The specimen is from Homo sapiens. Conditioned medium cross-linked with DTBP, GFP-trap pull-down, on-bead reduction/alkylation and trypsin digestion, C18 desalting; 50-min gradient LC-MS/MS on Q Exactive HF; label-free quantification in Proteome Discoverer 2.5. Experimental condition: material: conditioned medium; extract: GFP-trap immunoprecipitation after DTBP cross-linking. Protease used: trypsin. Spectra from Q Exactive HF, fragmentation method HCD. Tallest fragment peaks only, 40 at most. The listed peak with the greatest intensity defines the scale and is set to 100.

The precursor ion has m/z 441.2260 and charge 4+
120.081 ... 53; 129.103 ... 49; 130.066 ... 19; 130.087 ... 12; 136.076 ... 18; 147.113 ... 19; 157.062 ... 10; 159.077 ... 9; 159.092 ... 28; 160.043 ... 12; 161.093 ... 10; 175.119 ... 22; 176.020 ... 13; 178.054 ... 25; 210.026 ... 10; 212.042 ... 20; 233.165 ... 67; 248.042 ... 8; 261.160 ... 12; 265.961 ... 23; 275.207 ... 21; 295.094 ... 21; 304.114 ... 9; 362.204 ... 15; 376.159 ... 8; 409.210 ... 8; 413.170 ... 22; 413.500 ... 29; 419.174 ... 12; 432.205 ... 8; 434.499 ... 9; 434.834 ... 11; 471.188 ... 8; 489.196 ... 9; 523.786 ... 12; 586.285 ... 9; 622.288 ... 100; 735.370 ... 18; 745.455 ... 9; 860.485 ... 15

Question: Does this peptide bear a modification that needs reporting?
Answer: Yes. Modification entry: deamidation on N9.

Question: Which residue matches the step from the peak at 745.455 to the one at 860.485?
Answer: The gap comes to 115.030. The residue that fits is asparagine (N) with deamidation, residue mass 115.027.

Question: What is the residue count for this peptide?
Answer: Number of residues: 15.

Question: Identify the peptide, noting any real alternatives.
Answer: TSDANINWN[Deamidated]NLKDKK (0.90) / TSDANINWNN[Deamidated]LKDKK (0.05)
Positional isomers that this scan does not fully resolve.

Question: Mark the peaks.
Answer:
y1-18	129.103
y1-17	130.087
y1	147.113
immonium W	159.092
a2	161.093
y2	275.207
b3	304.114
b5-18	471.188
b5	489.196
y8^2	523.786
y6	745.455
y7	860.485

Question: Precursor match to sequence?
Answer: Calculation gives m/z 441.2246, hence an error of +3.2 ppm.

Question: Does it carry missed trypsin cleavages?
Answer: 2, on the C-terminal side of K12 and K14.

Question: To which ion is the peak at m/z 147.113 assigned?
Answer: You are looking at y1 at m/z 147.113, which corresponds to the last residue (K), charge 1+.

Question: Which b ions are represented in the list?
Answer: b3 and b5.